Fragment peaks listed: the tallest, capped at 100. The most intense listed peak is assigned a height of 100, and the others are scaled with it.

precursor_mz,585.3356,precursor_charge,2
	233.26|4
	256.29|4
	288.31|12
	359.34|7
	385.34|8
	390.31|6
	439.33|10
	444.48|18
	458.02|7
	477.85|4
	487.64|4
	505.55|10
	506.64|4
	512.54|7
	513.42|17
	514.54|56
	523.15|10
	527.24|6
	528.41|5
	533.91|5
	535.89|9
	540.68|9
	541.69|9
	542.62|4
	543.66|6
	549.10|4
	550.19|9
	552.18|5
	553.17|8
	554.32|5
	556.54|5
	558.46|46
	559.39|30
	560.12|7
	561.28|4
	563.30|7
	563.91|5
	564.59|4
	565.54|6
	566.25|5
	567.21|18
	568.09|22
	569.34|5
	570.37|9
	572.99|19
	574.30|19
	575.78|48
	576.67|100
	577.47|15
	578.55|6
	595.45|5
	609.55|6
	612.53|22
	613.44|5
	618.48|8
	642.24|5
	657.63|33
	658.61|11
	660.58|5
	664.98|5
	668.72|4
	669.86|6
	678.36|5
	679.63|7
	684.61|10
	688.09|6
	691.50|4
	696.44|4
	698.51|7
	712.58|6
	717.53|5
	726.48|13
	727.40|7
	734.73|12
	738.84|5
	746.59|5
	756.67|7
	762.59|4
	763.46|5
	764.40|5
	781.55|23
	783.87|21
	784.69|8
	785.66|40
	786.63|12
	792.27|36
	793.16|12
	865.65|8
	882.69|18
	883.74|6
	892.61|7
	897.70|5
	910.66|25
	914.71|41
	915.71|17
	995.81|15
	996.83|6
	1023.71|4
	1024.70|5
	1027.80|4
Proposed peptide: AAIEQVNGVLR 99%
Chemical formula: C50H88N16O16 | Precursor error: +0.2 ppm | Cleavages seen: 9 of 10 | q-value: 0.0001 | Organism: Selaginella moellendorffii | Observed mass: 1168.657 Da
Identified fragments: precursor-H2O 2+ 576.67, y9 2+ 514.54, y5 558.46, y8 914.71, y7 785.66, y6 657.63, b6 612.53, y4 444.48, b9 882.69, y8 isotope 915.71, b5 513.42, b10 995.81, b7 726.48, y2 288.31, y7 isotope 786.63, y6 isotope 658.61, y10 2+ 550.19, b9-NH3 865.65, b4 385.34, b7 isotope 727.40, b10 isotope 996.83, b9 isotope 883.74, b6 isotope 613.44, b6-NH3 595.45, y8-NH3 897.70, y9 1027.80, b3 256.29

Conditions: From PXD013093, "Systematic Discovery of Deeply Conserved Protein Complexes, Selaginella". Derived from Selaginella moellendorffii. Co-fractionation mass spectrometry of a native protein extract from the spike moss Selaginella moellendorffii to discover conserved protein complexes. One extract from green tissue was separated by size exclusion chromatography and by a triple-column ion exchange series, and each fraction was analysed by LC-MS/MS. Sample details: run type: fraction series; material: green tissue; extract: native protein extract, size exclusion chromatography; fraction: SEC fraction 20. The protease here was trypsin. The instrument was Orbitrap Fusion Lumos. The fragment scans are low resolution (about ±0.5 m/z).